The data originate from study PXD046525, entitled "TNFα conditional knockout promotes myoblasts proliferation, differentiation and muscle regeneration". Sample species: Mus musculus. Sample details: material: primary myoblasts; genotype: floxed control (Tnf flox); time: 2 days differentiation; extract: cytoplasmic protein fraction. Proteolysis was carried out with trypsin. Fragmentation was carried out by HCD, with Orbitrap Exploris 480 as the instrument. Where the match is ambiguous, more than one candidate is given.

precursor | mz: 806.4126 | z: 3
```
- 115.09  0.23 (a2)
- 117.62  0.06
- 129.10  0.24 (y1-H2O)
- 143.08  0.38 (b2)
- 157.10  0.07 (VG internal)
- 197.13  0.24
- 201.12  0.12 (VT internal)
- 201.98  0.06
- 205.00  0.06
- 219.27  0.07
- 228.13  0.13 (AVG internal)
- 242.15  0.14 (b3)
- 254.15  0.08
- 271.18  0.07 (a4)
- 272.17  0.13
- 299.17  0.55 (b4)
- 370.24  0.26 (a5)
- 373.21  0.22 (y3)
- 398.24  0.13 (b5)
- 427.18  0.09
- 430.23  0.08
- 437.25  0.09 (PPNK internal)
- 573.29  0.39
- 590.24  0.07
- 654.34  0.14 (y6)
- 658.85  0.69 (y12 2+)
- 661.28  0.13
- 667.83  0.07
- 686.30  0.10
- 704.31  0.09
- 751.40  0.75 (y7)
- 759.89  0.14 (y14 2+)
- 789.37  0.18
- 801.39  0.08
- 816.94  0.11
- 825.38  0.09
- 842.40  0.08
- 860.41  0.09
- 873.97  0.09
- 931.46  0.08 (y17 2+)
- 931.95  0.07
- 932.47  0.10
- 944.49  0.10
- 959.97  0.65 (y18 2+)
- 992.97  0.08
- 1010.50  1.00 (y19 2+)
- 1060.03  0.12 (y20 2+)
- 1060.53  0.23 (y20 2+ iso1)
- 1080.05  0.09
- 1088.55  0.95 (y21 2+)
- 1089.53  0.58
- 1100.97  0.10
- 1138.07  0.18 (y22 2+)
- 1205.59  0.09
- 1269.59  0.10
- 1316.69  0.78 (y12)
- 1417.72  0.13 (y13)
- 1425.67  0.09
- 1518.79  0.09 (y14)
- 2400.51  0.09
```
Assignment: AAVGVTGN[+0.9840]DITTPPNKEPPPSPEK
Estimated confidence: 0.95
Mods: deamidation on N8 | Chemical formula: C105H169N27O38 | Calculated monoisotopic mass: 2416.2122 Da | Backbone bonds with an ion: 12 of 23 | Species: Mus musculus